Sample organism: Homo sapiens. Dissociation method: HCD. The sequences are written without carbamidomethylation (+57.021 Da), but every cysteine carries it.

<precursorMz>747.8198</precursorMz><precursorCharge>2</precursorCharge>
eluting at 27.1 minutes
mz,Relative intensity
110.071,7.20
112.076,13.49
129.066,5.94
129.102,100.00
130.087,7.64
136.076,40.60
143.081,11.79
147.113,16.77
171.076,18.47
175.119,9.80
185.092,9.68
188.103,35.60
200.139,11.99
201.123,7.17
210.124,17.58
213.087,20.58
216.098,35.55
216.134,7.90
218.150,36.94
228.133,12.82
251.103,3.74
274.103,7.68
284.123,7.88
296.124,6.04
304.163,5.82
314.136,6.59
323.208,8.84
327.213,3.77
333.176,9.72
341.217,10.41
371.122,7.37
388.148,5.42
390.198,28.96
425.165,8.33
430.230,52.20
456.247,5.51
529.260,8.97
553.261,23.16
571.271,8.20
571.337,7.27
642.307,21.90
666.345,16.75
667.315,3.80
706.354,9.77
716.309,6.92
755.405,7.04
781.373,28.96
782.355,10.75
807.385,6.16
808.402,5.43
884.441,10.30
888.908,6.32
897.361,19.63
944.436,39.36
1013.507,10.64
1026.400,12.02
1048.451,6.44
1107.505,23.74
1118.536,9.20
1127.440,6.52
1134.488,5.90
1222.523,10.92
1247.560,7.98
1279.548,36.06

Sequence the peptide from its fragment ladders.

The neutral mass of the precursor (m/z 747.8198, 2+) is 1493.625 Da.

The y ladder begins at 19.018 (water plus a proton) and is read from the C-terminus:
y1 147.113: +128.095 = K
y? 333.176: +186.063 = a gap that may be W, or A + D, or E + G (this step gives no order)
y? 390.198: +57.022 = G
y? 553.261: +163.063 = Y
y? 666.345: +113.084 = L/I
y? 781.373: +115.028 = D
y? 944.436: +163.063 = Y
y? 1107.505: +163.069 = Y
y? 1222.523: +115.018 = D
y? 1279.548: +57.025 = G
Remaining mass between the last y ion and MH+: 215.08 = a gap that may be N + T, or Q + S (this step gives no order)

Reading from the N-terminal end, the b series starts at a proton (1.007):
b2 216.098: +215.091 = a gap that may be N + T, or Q + S (this step gives no order)
b4 388.148: +172.050 = a gap that may be D + G (this step gives no order)

That gives <215.091>GDYYDLYG<186.063>K; these steps do not settle the rest. L stands for leucine or isoleucine, which have the same mass.

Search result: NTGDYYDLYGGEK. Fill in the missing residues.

215.091 Da is NT, whose residues add up to 215.091.
186.063 Da is GE, whose residues add up to 186.064.
Its calculated mass is 1493.631 Da, and the precursor gives 1493.625.

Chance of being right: 0.99
Fragment matches:
129.102 → y1-H2O
136.076 → immonium Y
944.436 → y8
1279.548 → y11
188.103 → a2
216.098 → b2
390.198 → y4
781.373 → y7
1107.505 → y9
553.261 → y5
147.113 → y1
666.345 → y6
1222.523 → y10
333.176 → y3
274.103 → internal TGD
130.087 → y1-NH3
371.122 → b4-NH3
388.148 → b4